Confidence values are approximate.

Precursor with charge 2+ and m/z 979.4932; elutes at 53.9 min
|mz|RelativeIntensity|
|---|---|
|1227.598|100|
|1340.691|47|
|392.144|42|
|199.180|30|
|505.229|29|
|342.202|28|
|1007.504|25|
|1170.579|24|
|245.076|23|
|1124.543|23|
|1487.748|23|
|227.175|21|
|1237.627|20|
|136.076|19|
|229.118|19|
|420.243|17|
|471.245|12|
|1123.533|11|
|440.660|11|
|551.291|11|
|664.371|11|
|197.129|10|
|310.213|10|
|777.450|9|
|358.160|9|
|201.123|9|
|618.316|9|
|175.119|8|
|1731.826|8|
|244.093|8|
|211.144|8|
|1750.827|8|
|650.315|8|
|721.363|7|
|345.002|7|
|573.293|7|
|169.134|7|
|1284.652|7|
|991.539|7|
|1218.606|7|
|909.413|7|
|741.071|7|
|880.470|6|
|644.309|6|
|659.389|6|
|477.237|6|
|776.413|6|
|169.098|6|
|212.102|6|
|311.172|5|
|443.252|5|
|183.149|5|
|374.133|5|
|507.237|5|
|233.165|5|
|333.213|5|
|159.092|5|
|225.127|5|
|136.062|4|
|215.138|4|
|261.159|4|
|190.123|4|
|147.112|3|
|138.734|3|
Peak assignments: 147.112 y1; 333.213 y3; 420.243 y4; 551.291 y5; 664.371 y6; 777.450 y7; 1007.504 y9; 1170.579 y10; 1227.598 y11; 1340.691 y12; 1487.748 y13; 1731.826 y15; 227.175 b2; 342.202 b3; 471.245 b4; 618.316 b5; 199.180 a2; 443.252 a4; 201.123 int. LD-CO; 229.118 int. LD; 233.165 int. FL-CO; 245.076 int. DE; 261.159 int. FL; 358.160 int. LDE; 374.133 int. DEF-H2O; 392.144 int. DEF; 505.229 int. LDEF; 136.076 immonium Y
Sequence: LLDEFLGYDDILMSSVK
ID confidence: high
Mass error: -1.8 ppm
Share of listed intensity explained: 67%
Source protein: Membralin (TMEM259, Q4ZIN3)
Measured neutral mass: 1956.972 Da
Order not shown by the fragments: S15-V16

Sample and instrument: The sample was obtained from Homo sapiens. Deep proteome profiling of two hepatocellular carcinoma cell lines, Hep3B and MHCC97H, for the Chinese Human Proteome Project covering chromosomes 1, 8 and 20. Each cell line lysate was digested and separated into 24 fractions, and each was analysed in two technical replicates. Conditions of this sample: run type: fraction series; strain: Hep3B; material: cells; health: hepatocellular carcinoma; method: Q Exactive, data-dependent LC-MS/MS; fraction: fraction 13. The data were collected using HCD fragmentation.